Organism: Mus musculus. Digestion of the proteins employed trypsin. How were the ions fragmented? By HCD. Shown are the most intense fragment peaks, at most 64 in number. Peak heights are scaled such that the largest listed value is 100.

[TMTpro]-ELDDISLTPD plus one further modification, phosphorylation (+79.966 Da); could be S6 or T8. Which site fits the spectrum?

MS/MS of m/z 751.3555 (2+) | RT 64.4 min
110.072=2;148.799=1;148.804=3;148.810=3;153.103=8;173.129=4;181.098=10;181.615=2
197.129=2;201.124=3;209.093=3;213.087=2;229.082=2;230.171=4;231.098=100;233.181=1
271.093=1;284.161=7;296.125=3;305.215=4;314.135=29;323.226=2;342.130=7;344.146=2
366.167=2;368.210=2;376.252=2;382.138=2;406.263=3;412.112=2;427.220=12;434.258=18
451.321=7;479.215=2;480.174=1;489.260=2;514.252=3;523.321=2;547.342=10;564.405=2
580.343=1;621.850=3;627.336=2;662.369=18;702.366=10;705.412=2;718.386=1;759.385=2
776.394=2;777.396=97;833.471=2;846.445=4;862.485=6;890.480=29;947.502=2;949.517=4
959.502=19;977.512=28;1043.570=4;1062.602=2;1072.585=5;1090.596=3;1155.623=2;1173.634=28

The site of modification is T8; the peptide is [TMTpro]-ELDDISLT[Phospho]PD. A modification at T8 accounts for y3 at 412.112, b6 at 977.512 and b7 at 1090.596, whereas one at S6 does not.

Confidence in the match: 99%
Peak labels:
231.098 y2
412.112 y3
434.258 b1
547.342 b2
662.369 b3
777.396 b4
890.480 b5
977.512 b6
1090.596 b7
213.087 y2-H2O
314.135 y3-H3PO4
427.220 y4-H3PO4
514.252 y5-H3PO4
627.336 y6-H3PO4
759.385 b4-H2O
959.502 b6-H2O
1072.585 b7-H2O
1173.634 b8-H3PO4
406.263 a1
862.485 a5
949.517 a6
1062.602 a7
702.366 precursor-H3PO4++
173.129 internal IS-CO
201.124 internal IS
344.146 internal LDD
382.138 internal SLT[Phospho]
305.215 intact tag